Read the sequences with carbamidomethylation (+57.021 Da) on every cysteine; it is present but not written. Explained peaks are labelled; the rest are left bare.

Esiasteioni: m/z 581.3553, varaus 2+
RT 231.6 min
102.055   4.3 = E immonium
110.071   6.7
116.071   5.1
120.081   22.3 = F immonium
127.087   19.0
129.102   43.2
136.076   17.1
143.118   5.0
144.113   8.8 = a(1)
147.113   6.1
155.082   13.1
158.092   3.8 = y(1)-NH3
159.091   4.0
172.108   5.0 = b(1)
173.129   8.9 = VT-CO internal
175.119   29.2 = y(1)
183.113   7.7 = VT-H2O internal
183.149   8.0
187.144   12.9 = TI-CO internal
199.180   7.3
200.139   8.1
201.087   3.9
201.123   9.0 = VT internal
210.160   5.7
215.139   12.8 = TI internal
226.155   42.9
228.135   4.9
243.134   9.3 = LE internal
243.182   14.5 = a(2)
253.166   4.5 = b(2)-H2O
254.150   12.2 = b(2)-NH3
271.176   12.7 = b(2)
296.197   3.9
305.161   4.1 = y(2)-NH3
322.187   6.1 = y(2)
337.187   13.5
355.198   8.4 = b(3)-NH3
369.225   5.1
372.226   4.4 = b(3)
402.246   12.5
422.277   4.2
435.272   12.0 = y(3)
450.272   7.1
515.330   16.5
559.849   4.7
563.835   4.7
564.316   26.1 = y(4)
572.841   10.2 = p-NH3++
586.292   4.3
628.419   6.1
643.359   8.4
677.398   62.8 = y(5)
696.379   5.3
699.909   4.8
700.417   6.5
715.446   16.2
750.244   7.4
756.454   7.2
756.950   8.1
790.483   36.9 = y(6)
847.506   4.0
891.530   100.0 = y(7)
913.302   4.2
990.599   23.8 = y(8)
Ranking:
#1 [Carbamyl]-KVTILELFR | 0.99
Mods: carbamylation on the N-terminus | Calculated mass: 1160.6917 Da | Share of listed intensity explained: 57% | Protein's organism: Homo sapiens | Measured neutral mass: 1160.696 Da | Order not fixed by the main ion series: none

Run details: Sample: Homo sapiens. Recorded for this sample: material: cell line; strain: KURAMOCHI. enzyme=trypsin. The spectra were recorded with HCD fragmentation.